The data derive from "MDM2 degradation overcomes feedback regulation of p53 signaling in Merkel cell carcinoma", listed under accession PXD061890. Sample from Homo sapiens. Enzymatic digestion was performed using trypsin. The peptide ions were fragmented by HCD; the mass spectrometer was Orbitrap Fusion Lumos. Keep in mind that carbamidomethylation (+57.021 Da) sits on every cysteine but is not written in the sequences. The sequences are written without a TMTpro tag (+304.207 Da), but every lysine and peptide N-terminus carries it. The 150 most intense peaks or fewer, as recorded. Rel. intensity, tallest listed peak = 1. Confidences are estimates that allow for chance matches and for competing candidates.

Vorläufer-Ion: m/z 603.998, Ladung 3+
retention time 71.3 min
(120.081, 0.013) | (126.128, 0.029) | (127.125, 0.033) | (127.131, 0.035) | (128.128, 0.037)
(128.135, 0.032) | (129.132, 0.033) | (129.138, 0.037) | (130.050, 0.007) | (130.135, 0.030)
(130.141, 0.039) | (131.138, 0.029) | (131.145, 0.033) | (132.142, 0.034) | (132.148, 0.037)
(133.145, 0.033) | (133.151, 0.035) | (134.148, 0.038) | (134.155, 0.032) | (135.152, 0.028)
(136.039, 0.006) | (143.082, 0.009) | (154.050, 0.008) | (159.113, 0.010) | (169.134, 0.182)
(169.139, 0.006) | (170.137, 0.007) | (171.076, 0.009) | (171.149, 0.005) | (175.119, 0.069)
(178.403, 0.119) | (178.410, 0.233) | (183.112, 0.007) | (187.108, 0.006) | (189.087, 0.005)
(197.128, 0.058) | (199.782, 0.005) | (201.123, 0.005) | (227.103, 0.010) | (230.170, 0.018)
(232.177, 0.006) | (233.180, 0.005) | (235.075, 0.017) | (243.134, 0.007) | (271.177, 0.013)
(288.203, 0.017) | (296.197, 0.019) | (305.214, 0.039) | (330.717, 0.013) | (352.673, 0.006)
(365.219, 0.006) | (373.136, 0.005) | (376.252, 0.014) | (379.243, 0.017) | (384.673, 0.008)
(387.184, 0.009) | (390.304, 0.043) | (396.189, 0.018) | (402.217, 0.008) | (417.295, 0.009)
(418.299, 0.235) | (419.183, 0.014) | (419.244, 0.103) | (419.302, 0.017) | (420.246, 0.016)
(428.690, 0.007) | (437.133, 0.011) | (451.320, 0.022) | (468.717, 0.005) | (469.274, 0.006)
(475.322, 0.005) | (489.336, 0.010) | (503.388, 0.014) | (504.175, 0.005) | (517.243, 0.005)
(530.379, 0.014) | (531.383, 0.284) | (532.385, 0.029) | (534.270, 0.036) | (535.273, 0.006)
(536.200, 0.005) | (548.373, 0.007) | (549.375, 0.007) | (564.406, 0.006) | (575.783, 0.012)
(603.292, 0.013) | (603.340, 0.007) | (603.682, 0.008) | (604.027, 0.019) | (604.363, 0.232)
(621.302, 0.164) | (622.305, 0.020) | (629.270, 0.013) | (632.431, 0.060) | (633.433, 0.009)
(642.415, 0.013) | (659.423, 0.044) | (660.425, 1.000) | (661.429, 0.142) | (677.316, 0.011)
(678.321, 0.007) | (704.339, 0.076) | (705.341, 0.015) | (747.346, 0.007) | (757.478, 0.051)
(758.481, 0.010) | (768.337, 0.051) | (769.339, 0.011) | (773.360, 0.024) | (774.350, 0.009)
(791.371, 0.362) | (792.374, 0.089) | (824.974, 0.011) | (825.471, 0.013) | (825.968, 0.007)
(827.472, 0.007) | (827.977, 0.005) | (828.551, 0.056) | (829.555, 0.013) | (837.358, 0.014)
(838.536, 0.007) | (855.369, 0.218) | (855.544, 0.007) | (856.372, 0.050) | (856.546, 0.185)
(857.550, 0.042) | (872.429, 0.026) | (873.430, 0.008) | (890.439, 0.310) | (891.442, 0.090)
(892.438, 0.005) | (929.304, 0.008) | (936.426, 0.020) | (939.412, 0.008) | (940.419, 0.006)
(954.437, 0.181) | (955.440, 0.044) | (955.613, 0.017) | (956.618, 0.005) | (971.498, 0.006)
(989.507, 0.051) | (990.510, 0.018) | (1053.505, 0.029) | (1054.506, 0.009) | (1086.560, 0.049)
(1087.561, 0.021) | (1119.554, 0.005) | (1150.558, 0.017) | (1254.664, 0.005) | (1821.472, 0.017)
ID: LLEPVVSM(+15.99)SDMLR
Match confidence: 0.99
Modifications: oxidation on M8; Molecular formula: C72[13C]7H137N17[15N]2O24S2; Intensity explained: 82%; Cleavages seen: 12 of 12; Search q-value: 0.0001; Taxon: Homo sapiens
Peak identities:
- 126.128: tag reporter
- 127.125: tag reporter
- 127.131: tag reporter
- 128.128: tag reporter
- 128.135: tag reporter
- 129.132: tag reporter
- 129.138: tag reporter
- 130.135: tag reporter
- 130.141: tag reporter
- 131.138: tag reporter
- 131.145: tag reporter
- 132.142: tag reporter
- 132.148: tag reporter
- 133.145: tag reporter
- 133.151: tag reporter
- 134.148: tag reporter
- 134.155: tag reporter
- 135.152: tag reporter
- 159.113: int VS-CO
- 169.134: int PV-CO
- 170.137: int PV-CO 13C
- 175.119: y1
- 187.108: int VS
- 197.128: int PV
- 227.103: int EP
- 235.075: int SM(+15.99)
- 243.134: int LE
- 271.177: y2-NH3
- 288.203: y2
- 296.197: int PVV
- 305.214: tag ion
- 352.673: y6-CH4SO(2+)
- 384.673: y6(2+)
- 390.304: a1
- 402.217: y3-NH3
- 418.299: b1
- 419.183: y7-H2O(2+)
- 419.244: y3
- 419.302: b1 13C
- 420.246: y3 13C
- 437.133: int SM(+15.99)SD
- 468.717: y8-H2O(2+)
- 503.388: a2
- 517.243: y4-NH3
- 531.383: b2
- 532.385: b2 13C
- 534.270: y4
- 535.273: y4 13C
- 575.783: y10(2+)
- 621.302: y5
- 622.305: y5 13C
- 632.431: a3
- 633.433: a3 13C
- 642.415: b3-H2O
- 660.425: b3
- 661.429: b3 13C
- 704.339: y6-CH4SO
- 705.341: y6-CH4SO 13C
- 757.478: b4
- 758.481: b4 13C
- 768.337: y6
- 769.339: y6 13C
- 791.371: y7-CH4SO
- 792.374: y7-CH4SO 13C
- 828.551: a5
- 829.555: a5 13C
- 837.358: y7-H2O
- 838.536: b5-H2O
- 855.369: y7
- 856.372: y7 13C
- 856.546: b5
- 857.550: b5 13C
- 890.439: y8-CH4SO
- 891.442: y8-CH4SO 13C
- 892.438: y8-CH4SO 13C2
- 936.426: y8-H2O
- 954.437: y8
- 955.440: y8 13C
- 955.613: b6
- 956.618: b6 13C
- 989.507: y9-CH4SO
- 990.510: y9-CH4SO 13C
- 1053.505: y9
- 1054.506: y9 13C
- 1086.560: y10-CH4SO
- 1087.561: y10-CH4SO 13C
- 1150.558: y10